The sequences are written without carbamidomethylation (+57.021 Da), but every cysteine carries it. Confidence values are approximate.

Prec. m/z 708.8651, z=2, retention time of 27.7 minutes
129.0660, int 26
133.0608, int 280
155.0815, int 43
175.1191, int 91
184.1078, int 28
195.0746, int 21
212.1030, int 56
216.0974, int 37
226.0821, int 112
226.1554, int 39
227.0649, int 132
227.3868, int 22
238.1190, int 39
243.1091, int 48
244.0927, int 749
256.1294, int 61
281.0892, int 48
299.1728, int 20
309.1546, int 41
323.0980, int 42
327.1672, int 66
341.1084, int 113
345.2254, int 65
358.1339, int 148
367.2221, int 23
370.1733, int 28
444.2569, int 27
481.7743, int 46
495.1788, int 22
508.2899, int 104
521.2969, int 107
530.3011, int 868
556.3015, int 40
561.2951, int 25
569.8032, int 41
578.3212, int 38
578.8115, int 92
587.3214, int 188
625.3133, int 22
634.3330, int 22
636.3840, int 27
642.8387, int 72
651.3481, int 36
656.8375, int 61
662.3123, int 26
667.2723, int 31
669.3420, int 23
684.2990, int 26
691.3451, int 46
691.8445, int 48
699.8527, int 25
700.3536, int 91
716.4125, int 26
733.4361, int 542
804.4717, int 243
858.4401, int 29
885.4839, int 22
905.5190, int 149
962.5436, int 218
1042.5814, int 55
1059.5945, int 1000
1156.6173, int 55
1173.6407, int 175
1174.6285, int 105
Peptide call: DQNPGTAPKYGIR, 0.99
Elemental formula: C61H97N19O20 | Matched intensity: 85% | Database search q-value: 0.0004 | Protein: Thioredoxin 1 (trxA, P0AA27) | Protein positions: 62-74 | Species: Escherichia coli
Matched peaks:
155.0815 → int(PG)
175.1191 → y1
184.1078 → int(NP-28)
212.1030 → int(NP)
216.0974 → a2
226.0821 → b2-18
226.1554 → int(PK)
227.0649 → b2-17
238.1190 → int(PGT-18)
243.1091 → int(QN)
244.0927 → b2
256.1294 → int(PGT)
327.1672 → int(PGTA)
341.1084 → b3-17
345.2254 → y3
358.1339 → b3
367.2221 → y6^2
370.1733 → int(NPGT)
444.2569 → y8-18^2
481.7743 → y9^2
495.1788 → b5-17
508.2899 → y4
521.2969 → y10-18^2
530.3011 → y10^2
578.3212 → y11-18^2
578.8115 → y11-17^2
587.3214 → y11^2
636.3840 → y5
642.8387 → y12-17^2
651.3481 → y12^2
667.2723 → b7-17
684.2990 → b7
699.8527 → precursor-18^2
700.3536 → precursor-17^2
716.4125 → y6-17
733.4361 → y6
804.4717 → y7
905.5190 → y8
962.5436 → y9
1059.5945 → y10
1156.6173 → y11-17
1173.6407 → y11

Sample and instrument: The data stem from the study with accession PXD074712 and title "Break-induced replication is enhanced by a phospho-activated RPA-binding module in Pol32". Species in the dataset: Escherichia coli and Saccharomyces cerevisiae. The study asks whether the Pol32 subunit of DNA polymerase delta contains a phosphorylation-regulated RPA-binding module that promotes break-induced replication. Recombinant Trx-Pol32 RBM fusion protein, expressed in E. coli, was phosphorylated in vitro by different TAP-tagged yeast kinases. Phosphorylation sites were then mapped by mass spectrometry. Sample details: material: recombinant Trx-Pol32 RBM (aa 248-264) fusion protein expressed in E. coli; treatment: in vitro kinase reaction with TAP-tagged Cka2. Peptides were generated by digestion with trypsin. Mass spectrometer Orbitrap Exploris 480, fragmentation HCD.